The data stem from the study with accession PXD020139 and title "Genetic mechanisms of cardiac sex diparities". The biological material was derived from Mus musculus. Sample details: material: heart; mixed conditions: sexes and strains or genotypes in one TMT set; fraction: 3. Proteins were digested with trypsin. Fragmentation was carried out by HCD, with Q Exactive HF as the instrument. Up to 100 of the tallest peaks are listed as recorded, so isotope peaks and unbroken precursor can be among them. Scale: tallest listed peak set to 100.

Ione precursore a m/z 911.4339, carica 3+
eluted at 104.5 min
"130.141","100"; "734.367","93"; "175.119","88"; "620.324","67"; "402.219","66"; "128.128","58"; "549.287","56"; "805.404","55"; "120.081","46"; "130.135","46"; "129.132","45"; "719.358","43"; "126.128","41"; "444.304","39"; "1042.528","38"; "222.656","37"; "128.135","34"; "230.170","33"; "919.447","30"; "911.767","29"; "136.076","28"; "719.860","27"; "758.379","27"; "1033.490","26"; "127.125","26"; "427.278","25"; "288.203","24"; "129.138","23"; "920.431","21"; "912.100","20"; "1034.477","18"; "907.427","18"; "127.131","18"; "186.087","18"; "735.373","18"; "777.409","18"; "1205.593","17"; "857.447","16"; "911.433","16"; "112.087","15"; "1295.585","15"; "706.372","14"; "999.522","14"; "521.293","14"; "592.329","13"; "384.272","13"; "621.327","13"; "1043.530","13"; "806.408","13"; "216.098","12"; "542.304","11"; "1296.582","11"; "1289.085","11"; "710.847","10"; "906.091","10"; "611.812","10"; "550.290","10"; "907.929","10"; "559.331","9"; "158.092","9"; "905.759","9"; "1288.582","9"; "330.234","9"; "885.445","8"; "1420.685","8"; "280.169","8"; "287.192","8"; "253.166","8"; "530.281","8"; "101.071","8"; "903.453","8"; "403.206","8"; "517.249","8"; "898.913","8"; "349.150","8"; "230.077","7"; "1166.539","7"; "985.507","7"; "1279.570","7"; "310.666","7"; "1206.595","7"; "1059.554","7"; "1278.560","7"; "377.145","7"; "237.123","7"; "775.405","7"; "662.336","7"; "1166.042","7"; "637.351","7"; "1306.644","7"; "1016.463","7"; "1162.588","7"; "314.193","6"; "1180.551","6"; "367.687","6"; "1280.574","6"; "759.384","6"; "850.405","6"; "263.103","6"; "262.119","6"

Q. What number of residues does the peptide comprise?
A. It contains 22 residues.

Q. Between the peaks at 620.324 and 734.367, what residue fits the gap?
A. A gap of 114.043 fits asparagine (N), residue mass 114.043.

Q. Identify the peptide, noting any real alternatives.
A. (+229.16)-GDFANANNFDNTYGQVSEDLRR
How sure: 0.99

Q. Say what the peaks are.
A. 101.071 (imm Q) | 112.087 (imm R-NH3) | 120.081 (imm F) | 126.128 (reporter ion) | 127.125 (reporter ion) | 127.131 (reporter ion) | 128.128 (reporter ion) | 128.135 (reporter ion) | 129.132 (reporter ion) | 129.138 (reporter ion) | 130.135 (reporter ion) | 130.141 (reporter ion) | 136.076 (imm Y) | 158.092 (y1-NH3) | 175.119 (y1) | 186.087 (AN internal) | 216.098 (NT internal) | 222.656 (y3++) | 230.077 (DN internal) | 230.170 (cleaved tag) | 262.119 (NF internal) | 263.103 (DF internal) | 280.169 (y4++) | 287.192 (b1) | 314.193 (y2-NH3) | 349.150 (YGQ internal) | 377.145 (NFD internal) | 402.219 (b2) | 427.278 (y3-NH3) | 444.304 (y3) | 521.293 (a3) | 530.281 (y9++) | 542.304 (y4-NH3) | 549.287 (b3) | 550.290 (b3 isotope) | 559.331 (y4) | 592.329 (a4) | 611.812 (y10++) | 620.324 (b4) | 621.327 (b4 isotope) | 662.336 (y11++) | 706.372 (a5) | 710.847 (y12-NH3++) | 719.358 (y12++) | 719.860 (y12++ isotope) | 734.367 (b5) | 735.373 (b5 isotope) | 758.379 (y6-NH3) | 759.384 (y6-NH3 isotope) | 775.405 (y6) | 777.409 (a6) | 805.404 (b6) | 806.408 (b6 isotope) | 850.405 (y14++) | 857.447 (y7-NH3) | 898.913 (y15-NH3++) | 905.759 (parent-NH3+++) | 906.091 (parent-NH3+++ isotope) | 907.427 (y15++) | 907.929 (y15++ isotope) | 911.433 (parent+++) | 911.767 (parent+++ isotope) | 912.100 (parent+++ 2nd isotope) | 919.447 (b7) | 985.507 (y8-NH3) | 1016.463 (b8-NH3) | 1033.490 (b8) | 1042.528 (y9-NH3) | 1043.530 (y9-NH3 isotope) | 1059.554 (y9) | 1166.042 (y20++) | 1166.539 (y20++ isotope) | 1180.551 (b9) | 1205.593 (y10-NH3) | 1206.595 (y10-NH3 isotope) | 1278.560 (b10-NH3) | 1279.570 (b10-NH3 isotope) | 1280.574 (b10-NH3 2nd isotope) | 1295.585 (b10) | 1296.582 (b10 isotope) | 1306.644 (y11-NH3) | 1420.685 (y12-NH3)

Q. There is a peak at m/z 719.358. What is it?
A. m/z 719.358 is y12++: the last 12 residues (NTYGQVSEDLRR), charge 2+.

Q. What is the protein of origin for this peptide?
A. Fibrinogen alpha chain (Fga, E9PV24), residues 116 to 137.

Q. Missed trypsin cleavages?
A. 1 left uncut: after R21.